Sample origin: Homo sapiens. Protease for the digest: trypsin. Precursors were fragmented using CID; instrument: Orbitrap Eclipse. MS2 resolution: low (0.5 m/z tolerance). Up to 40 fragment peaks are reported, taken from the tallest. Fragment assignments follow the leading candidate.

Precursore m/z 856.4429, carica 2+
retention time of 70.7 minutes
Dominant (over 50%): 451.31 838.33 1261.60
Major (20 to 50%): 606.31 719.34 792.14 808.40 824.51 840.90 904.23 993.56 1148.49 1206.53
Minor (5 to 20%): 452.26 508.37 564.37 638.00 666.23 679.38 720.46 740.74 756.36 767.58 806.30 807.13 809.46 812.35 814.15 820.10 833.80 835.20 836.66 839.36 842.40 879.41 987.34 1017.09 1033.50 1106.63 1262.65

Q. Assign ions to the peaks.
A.
451.31: y1 +K(+304.21)
564.37: y2 +I
679.38: y3 +D
808.40: y4 +E
879.41: y5 +A
993.56: y6 +N
1106.63: y7 +L
792.14: y11++
606.31: b5
719.34: b6 +L
904.23: b8 +NA
1033.50: b9 +E
1148.49: b10 +D
1261.60: b11 +I
452.26: y1 isotope
720.46: b6 isotope
809.46: y4 isotope
1262.65: b11 isotope

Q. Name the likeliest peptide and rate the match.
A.
1) (+42.01)-SM(+15.99)TDLLNAEDIK(+304.21) (99%)